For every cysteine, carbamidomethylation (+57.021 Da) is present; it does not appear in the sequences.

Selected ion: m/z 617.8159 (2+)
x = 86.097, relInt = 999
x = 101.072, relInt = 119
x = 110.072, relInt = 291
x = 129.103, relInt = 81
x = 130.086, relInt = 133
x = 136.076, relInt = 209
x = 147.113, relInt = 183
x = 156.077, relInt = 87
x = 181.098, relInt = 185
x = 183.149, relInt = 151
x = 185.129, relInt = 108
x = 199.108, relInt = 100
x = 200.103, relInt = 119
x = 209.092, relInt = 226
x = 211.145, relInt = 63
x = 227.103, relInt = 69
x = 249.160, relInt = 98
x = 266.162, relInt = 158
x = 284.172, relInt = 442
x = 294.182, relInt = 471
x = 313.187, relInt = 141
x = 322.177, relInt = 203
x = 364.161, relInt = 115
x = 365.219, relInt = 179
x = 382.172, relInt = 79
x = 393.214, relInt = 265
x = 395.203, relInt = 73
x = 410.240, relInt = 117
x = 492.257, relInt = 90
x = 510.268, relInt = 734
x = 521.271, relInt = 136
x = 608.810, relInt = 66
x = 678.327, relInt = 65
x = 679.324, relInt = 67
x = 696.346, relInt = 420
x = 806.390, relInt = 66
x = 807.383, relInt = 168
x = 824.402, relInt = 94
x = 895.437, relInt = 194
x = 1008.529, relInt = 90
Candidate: EPLAQWPEHK (0.99)
Formula: C57H83N15O16
Cleavages seen: 7 of 9
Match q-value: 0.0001
Identified fragments: 86.097 = imm. L/I, 101.072 = imm. Q, 110.072 = imm. H, 129.103 = y1-18, 130.086 = y1-17, 147.113 = y1, 183.149 = int PL-28, 185.129 = int LA, 199.108 = a2, 200.103 = int AQ, 209.092 = b2-18, 211.145 = int PL, 227.103 = b2, 266.162 = y2-18, 284.172 = y2, 313.187 = int LAQ, 322.177 = b3-18, 364.161 = int PEH, 393.214 = b4-18, 395.203 = y3-18, 410.240 = int PLAQ, 492.257 = y4-18, 510.268 = y4, 521.271 = b5-18, 608.810 = prec-18^2, 679.324 = y5-17, 696.346 = y5, 806.390 = y6-18, 807.383 = y6-17, 824.402 = y6, 895.437 = y7, 1008.529 = y8

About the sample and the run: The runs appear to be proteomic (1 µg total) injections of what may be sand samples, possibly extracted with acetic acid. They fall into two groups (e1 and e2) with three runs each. Digestion: trypsin. Fragmented by HCD.